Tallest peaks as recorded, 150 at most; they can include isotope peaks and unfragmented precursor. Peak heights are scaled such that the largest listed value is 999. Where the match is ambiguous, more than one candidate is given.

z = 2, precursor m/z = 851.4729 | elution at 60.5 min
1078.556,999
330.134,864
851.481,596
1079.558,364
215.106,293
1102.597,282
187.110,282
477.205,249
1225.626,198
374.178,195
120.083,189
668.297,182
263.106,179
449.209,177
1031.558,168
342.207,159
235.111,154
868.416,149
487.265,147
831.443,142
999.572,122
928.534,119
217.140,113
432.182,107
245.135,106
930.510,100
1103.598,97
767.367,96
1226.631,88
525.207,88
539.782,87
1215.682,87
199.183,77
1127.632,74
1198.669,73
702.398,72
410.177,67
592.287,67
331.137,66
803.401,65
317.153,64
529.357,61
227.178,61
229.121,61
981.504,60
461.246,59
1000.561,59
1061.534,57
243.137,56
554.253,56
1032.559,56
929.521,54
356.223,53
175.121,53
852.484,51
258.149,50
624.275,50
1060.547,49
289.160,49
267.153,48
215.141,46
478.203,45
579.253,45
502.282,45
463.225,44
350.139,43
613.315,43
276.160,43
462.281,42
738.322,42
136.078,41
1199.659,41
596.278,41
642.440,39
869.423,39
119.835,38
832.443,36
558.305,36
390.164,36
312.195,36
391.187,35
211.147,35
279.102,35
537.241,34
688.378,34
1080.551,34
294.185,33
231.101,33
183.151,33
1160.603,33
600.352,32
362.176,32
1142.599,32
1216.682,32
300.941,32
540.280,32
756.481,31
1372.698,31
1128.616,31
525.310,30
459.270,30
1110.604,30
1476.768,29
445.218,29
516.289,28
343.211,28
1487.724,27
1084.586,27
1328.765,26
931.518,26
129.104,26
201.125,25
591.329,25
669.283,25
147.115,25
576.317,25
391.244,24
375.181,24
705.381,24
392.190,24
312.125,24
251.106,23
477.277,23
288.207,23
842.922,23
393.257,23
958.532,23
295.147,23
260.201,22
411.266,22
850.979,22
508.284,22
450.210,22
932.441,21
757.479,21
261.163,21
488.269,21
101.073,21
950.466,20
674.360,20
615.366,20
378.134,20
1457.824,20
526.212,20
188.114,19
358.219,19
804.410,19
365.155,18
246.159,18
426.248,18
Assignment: MIELIATVESIQQAR
Conf.: near certain, 99%
Modified residues: none
Theoretical neutral mass: 1700.9131 Da
Intensity explained: 19%
Cleavages seen: 12 of 14
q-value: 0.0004
Observed mass: 1700.931 Da
Fragment ions: 101.073 imm Q, 175.121 y1, 217.140 a2, 245.135 b2, 246.159 y2, 374.178 b3, 375.181 b3 isotope, 459.270 a4, 487.265 b4, 488.269 b4 isotope, 502.282 y4, 516.289 y9 2+, 600.352 b5, 615.366 y5, 702.398 y6, 831.443 y7, 832.443 y7 isotope, 930.510 y8, 931.518 y8 isotope, 1000.561 b9, 1031.558 y9, 1032.559 y9 isotope, 1084.586 y10-H2O, 1102.597 y10, 1103.598 y10 isotope, 1198.669 y11-NH3, 1215.682 y11, 1216.682 y11 isotope, 1328.765 y12, 1457.824 y13
Looks chimeric with: DVDFFPLTVNYDEK, charge 2, m/z 851.42; its peaks: 147.115 y1, 215.106 b2, 276.160 y2, 330.134 b3, 391.187 y3, 477.205 b4, 554.253 y4, 624.275 b5, 668.297 y5, 767.367 y6, 868.416 y7, 981.504 y8, 1078.556 y9, 1225.626 y10, 1372.698 y11, 1487.724 y12

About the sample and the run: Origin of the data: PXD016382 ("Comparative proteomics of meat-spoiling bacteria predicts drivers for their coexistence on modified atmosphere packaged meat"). Recorded for this sample: material: bacterial cells; medium: meat simulation medium; time: exponential growth phase. Enzymatic digestion was performed using trypsin. Data were collected with HCD fragmentation on Q Exactive HF-X.